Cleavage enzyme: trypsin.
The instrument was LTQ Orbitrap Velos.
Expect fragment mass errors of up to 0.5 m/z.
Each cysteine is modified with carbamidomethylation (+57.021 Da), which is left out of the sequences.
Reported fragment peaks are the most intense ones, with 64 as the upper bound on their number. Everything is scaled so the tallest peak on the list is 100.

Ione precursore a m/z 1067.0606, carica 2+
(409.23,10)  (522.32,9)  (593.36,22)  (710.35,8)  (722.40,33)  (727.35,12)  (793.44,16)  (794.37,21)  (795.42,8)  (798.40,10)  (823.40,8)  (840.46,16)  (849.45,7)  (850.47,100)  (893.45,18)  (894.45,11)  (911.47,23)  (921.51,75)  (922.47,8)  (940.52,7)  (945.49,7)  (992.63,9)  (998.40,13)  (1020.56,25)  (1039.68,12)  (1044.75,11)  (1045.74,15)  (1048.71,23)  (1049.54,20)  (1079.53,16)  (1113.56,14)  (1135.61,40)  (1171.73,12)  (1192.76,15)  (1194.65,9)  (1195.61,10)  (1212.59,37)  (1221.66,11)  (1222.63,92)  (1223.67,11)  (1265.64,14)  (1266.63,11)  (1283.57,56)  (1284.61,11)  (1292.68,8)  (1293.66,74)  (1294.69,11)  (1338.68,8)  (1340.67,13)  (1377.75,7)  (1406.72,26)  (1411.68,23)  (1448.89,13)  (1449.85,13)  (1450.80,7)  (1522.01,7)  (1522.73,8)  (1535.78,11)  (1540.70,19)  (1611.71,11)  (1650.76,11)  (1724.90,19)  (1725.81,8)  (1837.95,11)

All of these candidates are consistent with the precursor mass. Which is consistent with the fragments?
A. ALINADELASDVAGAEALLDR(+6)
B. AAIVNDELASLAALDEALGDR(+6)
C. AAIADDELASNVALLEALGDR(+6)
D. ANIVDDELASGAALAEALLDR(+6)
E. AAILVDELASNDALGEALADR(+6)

Selected: A, ALINADELASDVAGAEALLDR(+6). b and y ions matched: 27 for A, 2 for B, 1 for C, 13 for D and 5 for E.

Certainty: 99%
Labelled peaks: y3 at 409.23, y4 at 522.32, y5 at 593.36, b7-NH3 at 710.35, y6 at 722.40, b7 at 727.35, y7 at 793.44, b8-NH3 at 823.40, b8 at 840.46, y8 at 850.47, b9-H2O at 893.45, b9 at 911.47, y9 at 921.51, y9 isotope at 922.47, b10 at 998.40, y10 at 1020.56, b11 at 1113.56, y11 at 1135.61, b12-H2O at 1194.65, b12-NH3 at 1195.61, b12 at 1212.59, y12 at 1222.63, y12 isotope at 1223.67, b13-H2O at 1265.64, b13 at 1283.57, b13 isotope at 1284.61, y13 at 1293.66, y13 isotope at 1294.69, b14 at 1340.67, y14 at 1406.72, b15 at 1411.68, b16-H2O at 1522.73, y15 at 1535.78, b16 at 1540.70, b17 at 1611.71, y16 at 1650.76, b18 at 1724.90, b18 isotope at 1725.81, b19 at 1837.95